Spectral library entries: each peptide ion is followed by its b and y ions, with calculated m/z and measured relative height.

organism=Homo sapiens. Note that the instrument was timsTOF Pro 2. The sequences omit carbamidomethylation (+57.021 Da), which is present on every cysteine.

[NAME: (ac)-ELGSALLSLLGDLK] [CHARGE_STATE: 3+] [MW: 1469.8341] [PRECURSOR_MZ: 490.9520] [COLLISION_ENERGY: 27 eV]
ProductMz;abundance;label
342.166;100;b3
486.310;19;y9^2+
521.829;59;y10^2+
565.345;87;y11^2+
1042.651;14;y10
//

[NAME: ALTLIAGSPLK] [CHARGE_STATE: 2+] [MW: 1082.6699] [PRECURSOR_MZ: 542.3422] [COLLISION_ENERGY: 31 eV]
ProductMz;abundance;label
357.250;78;y3
399.260;37;b4
501.303;34;y5
572.340;100;y6
583.381;51;b6
685.424;37;y7
798.508;43;y8
899.556;18;y9
//

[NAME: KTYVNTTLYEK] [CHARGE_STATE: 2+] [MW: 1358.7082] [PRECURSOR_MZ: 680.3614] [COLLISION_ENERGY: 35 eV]
ProductMz;abundance;label
276.155;48;y2
439.219;88;y3
492.282;65;b4
552.303;17;y4
653.350;45;y5
754.398;36;y6
868.441;100;y7
921.504;55;b8
967.509;79;y8
1130.573;50;y9
1213.610;42;b10
1231.620;33;y10
//

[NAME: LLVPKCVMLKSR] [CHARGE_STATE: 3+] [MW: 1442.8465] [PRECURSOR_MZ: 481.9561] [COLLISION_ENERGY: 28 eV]
ProductMz;abundance;label
227.175;52;b2
262.151;73;y2
390.246;41;y3
503.330;50;y4
511.286;100;y8^2+
559.812;67;y9^2+
609.346;55;y10^2+
634.370;30;y5
635.375;42;b11^2+
711.422;55;b6
733.439;49;y6
893.470;69;y7
1021.565;30;y8
1118.617;45;y9
//

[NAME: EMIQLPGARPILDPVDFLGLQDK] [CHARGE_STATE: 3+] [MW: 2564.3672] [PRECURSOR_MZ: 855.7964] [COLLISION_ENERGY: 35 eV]
ProductMz;abundance;label
261.090;36;b2
374.174;27;b3
390.198;5;y3
502.233;28;b4
503.282;5;y4
560.304;29;y5
566.306;33;y10^2+
615.317;25;b5
623.819;36;y11^2+
660.379;57;b12^2+
712.370;7;b6
717.892;5;b13^2+
820.456;30;y7
863.480;19;y15^2+
927.510;12;y17^2+
935.483;6;y8
976.036;100;y18^2+
996.530;11;b9
1032.053;17;b19^2+
1032.578;40;y19^2+
1034.552;7;y9
1088.595;6;b20^2+
1096.607;7;y20^2+
1131.604;12;y10
1153.149;13;y21^2+
1246.631;25;y11
1319.750;11;b12
1359.715;6;y12
//

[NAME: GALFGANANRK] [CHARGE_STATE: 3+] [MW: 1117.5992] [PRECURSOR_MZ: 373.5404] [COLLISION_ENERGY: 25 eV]
ProductMz;abundance;label
337.191;49;y6^2+
389.218;71;b4
417.257;17;y3
439.236;63;y8^2+
446.240;100;b5
531.296;71;y10^2+
//

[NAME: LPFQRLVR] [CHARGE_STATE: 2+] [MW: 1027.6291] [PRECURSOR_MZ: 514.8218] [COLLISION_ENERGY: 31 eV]
ProductMz;abundance;label
211.144;27;b2
274.187;36;y2
358.213;34;b3
387.271;51;y3
486.271;11;b4
543.373;14;y4
642.372;100;b5
671.431;25;y5
755.456;28;b6
818.500;34;y6
854.525;69;b7
915.552;24;y7
//

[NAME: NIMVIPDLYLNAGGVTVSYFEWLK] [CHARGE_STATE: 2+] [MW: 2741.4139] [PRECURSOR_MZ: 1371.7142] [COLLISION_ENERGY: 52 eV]
ProductMz;abundance;label
228.134;55;b2
359.175;34;b3
446.276;22;y3
458.243;100;b4
571.327;68;b5
575.319;23;y4
722.387;42;y5
885.451;29;y6
896.491;10;b8
972.483;10;y7
1059.554;10;b9
1172.638;40;b10
1271.667;33;y10
1286.681;10;b11
1328.688;14;y11
1357.718;10;b12
1385.710;22;y12
1570.790;10;y14
1570.830;13;b15
//

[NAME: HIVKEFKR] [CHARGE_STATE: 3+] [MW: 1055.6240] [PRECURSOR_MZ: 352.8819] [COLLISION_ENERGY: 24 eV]
ProductMz;abundance;label
251.150;67;b2
303.214;47;y2
350.219;30;b3
450.282;100;y3
460.290;14;y7^2+
579.325;44;y4
707.420;55;y5
806.488;14;y6
//

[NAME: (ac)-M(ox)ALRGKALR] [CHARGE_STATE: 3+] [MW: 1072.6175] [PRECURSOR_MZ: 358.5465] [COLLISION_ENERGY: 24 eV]
ProductMz;abundance;label
350.732;29;y6^2+
407.275;100;y7^2+
442.793;37;y8^2+
530.276;41;b4
544.357;48;y5
//